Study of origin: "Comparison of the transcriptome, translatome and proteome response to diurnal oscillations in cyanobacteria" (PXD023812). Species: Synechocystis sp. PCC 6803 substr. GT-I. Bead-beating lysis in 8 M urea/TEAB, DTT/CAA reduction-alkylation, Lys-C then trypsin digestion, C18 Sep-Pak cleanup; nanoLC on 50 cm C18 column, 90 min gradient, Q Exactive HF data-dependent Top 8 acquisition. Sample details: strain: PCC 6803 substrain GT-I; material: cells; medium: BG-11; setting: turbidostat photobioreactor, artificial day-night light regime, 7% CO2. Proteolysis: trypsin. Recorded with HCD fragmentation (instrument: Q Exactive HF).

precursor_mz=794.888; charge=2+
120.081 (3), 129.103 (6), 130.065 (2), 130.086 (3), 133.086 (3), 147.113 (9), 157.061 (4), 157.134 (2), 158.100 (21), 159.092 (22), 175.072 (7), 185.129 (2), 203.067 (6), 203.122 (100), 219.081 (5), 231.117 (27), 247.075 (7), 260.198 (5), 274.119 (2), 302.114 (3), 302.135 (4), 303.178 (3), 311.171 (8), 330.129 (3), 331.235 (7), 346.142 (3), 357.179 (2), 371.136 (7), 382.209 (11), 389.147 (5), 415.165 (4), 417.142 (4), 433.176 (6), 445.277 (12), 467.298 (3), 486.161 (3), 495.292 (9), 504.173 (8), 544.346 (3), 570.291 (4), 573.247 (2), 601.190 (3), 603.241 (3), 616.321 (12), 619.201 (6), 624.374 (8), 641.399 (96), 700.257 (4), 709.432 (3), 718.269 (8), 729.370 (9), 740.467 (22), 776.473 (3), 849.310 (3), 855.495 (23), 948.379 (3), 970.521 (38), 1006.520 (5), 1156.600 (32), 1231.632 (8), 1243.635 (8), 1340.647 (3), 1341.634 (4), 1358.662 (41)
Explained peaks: 147.11: y1 +K, 260.20: y2 +L, 331.24: y3 +A, 445.28: y4 +N, 544.35: y5 +V, 641.40: y6 +P, 740.47: y7 +V, 855.50: y8 +D, 970.52: y9 +D, 1156.60: y10 +W, 1243.64: y11 +S, 1358.66: y12 +N(deam), 729.37: y13(2+) +V, 231.12: b2 +MV, 346.14: b3 +N(deam), 433.18: b4 +S, 849.31: b7 +WDD, 948.38: b8 +V, 129.10: y1-H2O, 130.09: y1-NH3, 624.37: y6-NH3, 570.29: y10-NH3(2+), 1340.65: y12-H2O, 1341.63: y12-NH3, 415.17: b4-H2O, 203.12: a2, 157.13: internal-AL-CO, 175.07: internal-N(deam)S-CO, 185.13: internal-AL, 203.07: internal-N(deam)S, 274.12: internal-SW, 302.11: internal-WD, 302.14: internal-VN(deam)S, 311.17: internal-PVN, 330.13: internal-DDV, 371.14: internal-N(deam)SW-H2O, 382.21: internal-PVNA, 389.15: internal-N(deam)SW, 417.14: internal-WDD, 495.29: internal-PVNAL, 504.17: internal-N(deam)SWD, 159.09: imm(W)
Call: MVN(deam)SWDDVPVNALK 99%
Chemical formula: C70H109N17O23S
Calculated monoisotopic mass: 1587.7603 Da
Bonds covered: 13 of 13
Protein's organism: Synechocystis sp.